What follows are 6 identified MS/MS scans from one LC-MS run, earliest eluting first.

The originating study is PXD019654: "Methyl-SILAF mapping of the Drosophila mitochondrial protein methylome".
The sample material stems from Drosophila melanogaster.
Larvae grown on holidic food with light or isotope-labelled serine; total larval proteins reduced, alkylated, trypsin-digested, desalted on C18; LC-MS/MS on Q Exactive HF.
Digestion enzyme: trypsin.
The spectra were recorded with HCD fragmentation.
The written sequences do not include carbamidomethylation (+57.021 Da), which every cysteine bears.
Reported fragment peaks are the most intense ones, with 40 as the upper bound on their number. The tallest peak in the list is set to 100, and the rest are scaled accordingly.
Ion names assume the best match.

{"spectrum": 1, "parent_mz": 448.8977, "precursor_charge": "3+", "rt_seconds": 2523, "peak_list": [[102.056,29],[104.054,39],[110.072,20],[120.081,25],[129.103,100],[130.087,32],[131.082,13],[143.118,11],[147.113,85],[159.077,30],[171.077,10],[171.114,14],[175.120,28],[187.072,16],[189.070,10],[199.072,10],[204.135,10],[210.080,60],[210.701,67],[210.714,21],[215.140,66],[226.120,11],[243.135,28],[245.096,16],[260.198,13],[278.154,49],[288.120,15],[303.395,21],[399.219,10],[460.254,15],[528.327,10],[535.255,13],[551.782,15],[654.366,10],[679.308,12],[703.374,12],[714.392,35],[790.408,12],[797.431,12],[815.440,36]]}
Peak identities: 102.06 immonium E; 129.10 y1-18; 130.09 y1-17; 147.11 y1; 215.14 a2; 243.14 b2; 288.12 int(ETG); 399.22 y7-18(2+); 528.33 y4; 551.78 y10(2+); 714.39 y6; 797.43 y7-18; 815.44 y7
Shortlist: {"LETGETGERPQK": "very likely"}
Mods: none
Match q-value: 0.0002
Protein: Large ribosomal subunit protein uL29m (mRpL47, Q8T3V6)

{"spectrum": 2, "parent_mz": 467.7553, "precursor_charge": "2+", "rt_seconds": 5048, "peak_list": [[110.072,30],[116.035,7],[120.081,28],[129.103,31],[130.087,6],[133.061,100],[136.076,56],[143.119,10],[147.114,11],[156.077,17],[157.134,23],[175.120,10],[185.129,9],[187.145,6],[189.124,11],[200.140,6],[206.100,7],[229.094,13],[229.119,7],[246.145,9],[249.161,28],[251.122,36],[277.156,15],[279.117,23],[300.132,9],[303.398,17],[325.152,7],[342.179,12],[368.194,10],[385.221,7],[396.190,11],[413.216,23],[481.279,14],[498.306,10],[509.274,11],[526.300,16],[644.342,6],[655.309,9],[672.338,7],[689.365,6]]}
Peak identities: 116.04 y1-17; 133.06 y1; 136.08 immonium Y; 157.13 a2; 185.13 b2; 229.09 int(NN); 229.12 y2-17; 246.15 y2; 249.16 int(IY-28); 277.16 int(IY); 300.13 int(ANN); 342.18 int(NNI); 385.22 a4; 396.19 b4-17; 413.22 b4; 498.31 a5; 509.27 b5-17; 526.30 b5; 672.34 b6-17; 689.37 b6
Shortlist: {"LANNIYIN": "near certain"}
Mods: none
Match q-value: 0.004
Protein: Serpin, putative (Spn43Ab, Q9U5W8)

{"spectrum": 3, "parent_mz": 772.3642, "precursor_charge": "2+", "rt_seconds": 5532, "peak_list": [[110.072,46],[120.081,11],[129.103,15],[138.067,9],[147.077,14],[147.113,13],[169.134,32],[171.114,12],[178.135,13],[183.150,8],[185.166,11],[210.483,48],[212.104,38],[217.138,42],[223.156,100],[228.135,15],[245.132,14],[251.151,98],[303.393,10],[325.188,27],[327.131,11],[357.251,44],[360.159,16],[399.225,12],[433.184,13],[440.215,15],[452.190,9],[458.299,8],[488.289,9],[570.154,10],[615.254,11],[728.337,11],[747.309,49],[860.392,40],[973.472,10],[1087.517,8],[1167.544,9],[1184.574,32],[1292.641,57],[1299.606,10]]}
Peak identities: 110.07 immonium H; 217.14 a2; 245.13 b2; 325.19 int(PNI); 327.13 int(DPN); 360.16 b3; 433.18 y3; 440.22 int(DPNI); 452.19 int(GQEH); 747.31 y6; 860.39 y7; 973.47 y8; 1087.52 y9; 1167.54 y10-17; 1184.57 y10; 1299.61 y11
Shortlist: {"IMDPNIIGQEHYN": "near certain"}
Mods: none
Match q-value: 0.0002

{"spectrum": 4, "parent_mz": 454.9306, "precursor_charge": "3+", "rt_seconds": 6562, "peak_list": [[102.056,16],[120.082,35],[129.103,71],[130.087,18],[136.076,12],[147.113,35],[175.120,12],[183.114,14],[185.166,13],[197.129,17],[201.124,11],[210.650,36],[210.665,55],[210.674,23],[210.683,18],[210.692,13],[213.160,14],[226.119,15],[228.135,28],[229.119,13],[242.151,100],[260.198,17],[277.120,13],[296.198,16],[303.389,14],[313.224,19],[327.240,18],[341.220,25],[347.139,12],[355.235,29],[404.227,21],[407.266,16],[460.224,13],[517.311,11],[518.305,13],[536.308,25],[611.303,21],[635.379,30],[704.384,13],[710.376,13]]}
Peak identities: 102.06 immonium E; 120.08 immonium F; 129.10 y1-18; 130.09 y1-17; 147.11 y1; 260.20 y2; 407.27 y3; 536.31 y4; 611.30 b5-17; 635.38 y5; 710.38 b6-17
Shortlist: {"QELKEVVEFLK via the M+1 peak": "near certain"}
Mods: none
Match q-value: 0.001
Protein: ATP-dependent zinc metalloprotease YME1L (YME1L, F3YDF1)

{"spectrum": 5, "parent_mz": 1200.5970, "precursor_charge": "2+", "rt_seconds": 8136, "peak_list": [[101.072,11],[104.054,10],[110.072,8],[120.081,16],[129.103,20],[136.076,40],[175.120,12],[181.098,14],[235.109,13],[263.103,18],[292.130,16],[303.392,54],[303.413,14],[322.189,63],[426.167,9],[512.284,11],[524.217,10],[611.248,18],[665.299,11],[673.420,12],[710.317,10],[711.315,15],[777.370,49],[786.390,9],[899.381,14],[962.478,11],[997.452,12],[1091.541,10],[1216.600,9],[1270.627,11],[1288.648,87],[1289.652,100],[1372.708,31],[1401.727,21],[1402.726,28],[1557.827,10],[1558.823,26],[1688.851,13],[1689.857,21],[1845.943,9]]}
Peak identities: 101.07 immonium Q; 104.05 immonium M; 120.08 immonium F; 136.08 immonium Y; 175.12 y1; 235.11 a2; 263.10 b2; 292.13 int(YQ); 322.19 y2; 426.17 b3; 512.28 int(PTQGK); 611.25 b5; 710.32 b6; 711.32 b6+i; 777.37 y6; 997.45 b9; 1270.63 y11-18; 1288.65 y11; 1289.65 y11+i; 1401.73 y12; 1402.73 y12+i; 1557.83 y14; 1558.82 y14+i; 1688.85 y15; 1689.86 y15+i
Shortlist: {"DFYQGVMGVIPTQGKPWGDFR via the M+2 peak": "near certain"}
Mods: none
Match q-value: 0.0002
Protein: Probable cytochrome P450 12a4, mitochondrial (Cyp12a4, Q9VE00)

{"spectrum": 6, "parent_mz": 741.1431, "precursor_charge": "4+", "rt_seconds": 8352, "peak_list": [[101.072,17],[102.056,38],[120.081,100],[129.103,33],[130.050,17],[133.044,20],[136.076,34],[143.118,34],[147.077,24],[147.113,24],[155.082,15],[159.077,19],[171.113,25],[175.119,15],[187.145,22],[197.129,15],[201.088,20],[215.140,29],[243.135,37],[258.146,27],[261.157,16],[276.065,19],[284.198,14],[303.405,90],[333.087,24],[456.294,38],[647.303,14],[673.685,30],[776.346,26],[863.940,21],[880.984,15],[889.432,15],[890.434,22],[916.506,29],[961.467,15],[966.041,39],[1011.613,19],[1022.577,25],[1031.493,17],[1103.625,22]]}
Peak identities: 102.06 immonium E; 133.04 immonium C(cam); 136.08 immonium Y; 175.12 y1; 258.15 b3; 284.20 int(AVI); 333.09 int(CDG); 456.29 y4; 880.98 y15(2+); 916.51 y16(2+); 966.04 y17(2+); 1022.58 y18(2+); 1031.49 b11; 1103.63 y9
Shortlist: {"SGICDGASAVIVASEEALKEYNLKPLAR": "very likely"}
Mods: only the fixed ones
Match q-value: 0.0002
Protein: HL08109p (Acaa, Q9VL70)